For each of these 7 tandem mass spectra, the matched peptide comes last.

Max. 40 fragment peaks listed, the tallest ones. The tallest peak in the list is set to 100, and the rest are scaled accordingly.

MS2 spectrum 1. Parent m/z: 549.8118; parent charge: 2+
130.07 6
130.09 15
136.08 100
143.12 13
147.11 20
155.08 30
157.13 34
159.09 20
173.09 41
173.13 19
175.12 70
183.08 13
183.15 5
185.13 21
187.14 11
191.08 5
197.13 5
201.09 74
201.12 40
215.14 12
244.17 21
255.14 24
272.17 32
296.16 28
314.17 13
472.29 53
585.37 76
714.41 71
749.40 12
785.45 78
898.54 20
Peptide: EALRSGRGPR
ID confidence: fairly confident, 90%
Matched intensity: 49%
Bond coverage: 4 of 9
Order not shown by the fragments: E1-A2, R4-G8
Labelled peaks:
* 155.08 = int GP
* 157.13 = int AL-28
* 173.09 = a2
* 175.12 = y1
* 183.08 = b2-18
* 185.13 = int AL
* 201.09 = b2
* 255.14 = y2-17
* 272.17 = y2
* 296.16 = b3-18
* 314.17 = b3
* 785.45 = y7
* 898.54 = y8

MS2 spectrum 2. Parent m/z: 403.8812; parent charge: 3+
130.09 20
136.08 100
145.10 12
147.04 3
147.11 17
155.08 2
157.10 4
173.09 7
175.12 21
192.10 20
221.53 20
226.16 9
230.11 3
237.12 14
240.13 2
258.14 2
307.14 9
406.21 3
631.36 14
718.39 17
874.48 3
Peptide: YTAGVSPKVC(cam)K
ID confidence: confident, 99%
Matched intensity: 78%
Bond coverage: 6 of 10
Order not shown by the fragments: Y1-A3, G4-V5, P7-K8
Labelled peaks:
* 130.09 = y1-17
* 136.08 = immonium Y
* 145.10 = int TA-28
* 147.11 = y1
* 155.08 = int TA-18
* 157.10 = int GV
* 173.09 = int TA
* 226.16 = int PK
* 230.11 = int TAG
* 237.12 = a2
* 307.14 = y2
* 406.21 = y3
* 631.36 = y5
* 718.39 = y6
* 874.48 = y8

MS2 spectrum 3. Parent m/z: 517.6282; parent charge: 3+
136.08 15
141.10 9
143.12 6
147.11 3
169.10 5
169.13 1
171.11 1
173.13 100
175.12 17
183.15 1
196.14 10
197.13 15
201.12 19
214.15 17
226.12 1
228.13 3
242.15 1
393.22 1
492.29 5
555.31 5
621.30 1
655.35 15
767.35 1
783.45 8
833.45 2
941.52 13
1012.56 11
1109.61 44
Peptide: TVQLPAGTKYVAFR
ID confidence: confident, 99%
Matched intensity: 89%
Bond coverage: 9 of 13
Order not shown by the fragments: T1-V2, Q3-L4, G7-T8, A12-F13
Labelled peaks:
* 136.08 = immonium Y
* 141.10 = int PA-28
* 143.12 = int VA-28
* 169.10 = int PA
* 171.11 = int VA
* 173.13 = a2
* 175.12 = y1
* 201.12 = b2
* 214.15 = int QL-28
* 226.12 = int PAG
* 228.13 = int VQ
* 242.15 = int QL
* 393.22 = y3
* 492.29 = y4
* 555.31 = y10^2
* 655.35 = y5
* 783.45 = y6
* 941.52 = y8
* 1012.56 = y9
* 1109.61 = y10

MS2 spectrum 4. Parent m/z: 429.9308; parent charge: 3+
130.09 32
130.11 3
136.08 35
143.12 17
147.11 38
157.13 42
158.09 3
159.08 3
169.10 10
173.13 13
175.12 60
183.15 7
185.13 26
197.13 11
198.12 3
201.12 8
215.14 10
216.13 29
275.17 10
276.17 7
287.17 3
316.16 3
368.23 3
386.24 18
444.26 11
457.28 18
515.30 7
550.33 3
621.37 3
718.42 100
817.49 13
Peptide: IAASKVPAFKAGK
ID confidence: confident, 99%
Matched intensity: 68%
Bond coverage: 7 of 12
Order not shown by the fragments: I1-A2, A3-K5, F9-K10, A11-G12
Labelled peaks:
* 130.09 = y1-17
* 147.11 = y1
* 157.13 = a2
* 159.08 = int AS
* 169.10 = int PA
* 185.13 = b2
* 197.13 = int VP
* 198.12 = int SK-18
* 216.13 = int SK
* 275.17 = y3
* 276.17 = int FK
* 287.17 = int ASK
* 316.16 = int PAF
* 386.24 = y4-17
* 444.26 = int PAFK
* 515.30 = int PAFKA
* 550.33 = y5
* 621.37 = y6
* 718.42 = y7
* 817.49 = y8

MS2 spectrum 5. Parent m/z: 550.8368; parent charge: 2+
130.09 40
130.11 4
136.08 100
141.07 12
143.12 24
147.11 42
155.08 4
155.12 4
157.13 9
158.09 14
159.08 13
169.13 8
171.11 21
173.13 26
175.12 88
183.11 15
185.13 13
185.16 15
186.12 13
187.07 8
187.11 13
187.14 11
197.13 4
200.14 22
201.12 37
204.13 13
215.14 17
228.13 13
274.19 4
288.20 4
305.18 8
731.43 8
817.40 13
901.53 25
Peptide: AKAVVDVLTGK
ID confidence: fairly confident, 85%
Matched intensity: 30%
Bond coverage: 5 of 10
Order not shown by the fragments: A1-K2, A3-V4, V5-L8
Labelled peaks:
* 130.09 = y1-17
* 147.11 = y1
* 183.11 = b2-17
* 186.12 = y2-18
* 187.11 = y2-17
* 200.14 = b2
* 204.13 = y2
* 305.18 = y3
* 731.43 = y7
* 901.53 = y9

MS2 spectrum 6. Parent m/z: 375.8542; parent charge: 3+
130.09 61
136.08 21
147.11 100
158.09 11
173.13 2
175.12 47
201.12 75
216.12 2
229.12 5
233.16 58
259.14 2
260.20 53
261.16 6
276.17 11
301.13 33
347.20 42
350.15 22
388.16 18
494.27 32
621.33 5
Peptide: YHSPFFATR
ID confidence: confident, 98%
Matched intensity: 36%
Bond coverage: 6 of 8
Order not shown by the fragments: Y1-H2, P4-F5
Labelled peaks:
* 136.08 = immonium Y
* 158.09 = y1-17
* 175.12 = y1
* 259.14 = y2-17
* 276.17 = y2
* 301.13 = b2
* 347.20 = y3
* 388.16 = b3
* 494.27 = y4

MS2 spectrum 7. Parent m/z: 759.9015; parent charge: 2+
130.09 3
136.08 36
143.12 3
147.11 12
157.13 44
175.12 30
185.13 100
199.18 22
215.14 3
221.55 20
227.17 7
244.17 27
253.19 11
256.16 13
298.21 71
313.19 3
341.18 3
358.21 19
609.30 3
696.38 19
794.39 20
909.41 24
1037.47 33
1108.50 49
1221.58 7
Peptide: ALLIAGADSYWNPK
ID confidence: confident, 99%
Matched intensity: 83%
Bond coverage: 9 of 13
Order not shown by the fragments: A1-L2, G6-A7, S9-W11
Labelled peaks:
* 130.09 = y1-17
* 136.08 = immonium Y
* 147.11 = y1
* 157.13 = a2
* 185.13 = b2
* 199.18 = int LL-28
* 227.17 = int LL
* 244.17 = y2
* 298.21 = b3
* 313.19 = int IAGA
* 341.18 = y3-17
* 358.21 = y3
* 794.39 = y6
* 909.41 = y7
* 1037.47 = y9
* 1108.50 = y10
* 1221.58 = y11

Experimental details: Cleavage enzyme: trypsin. Mass spectrometer: Q Exactive.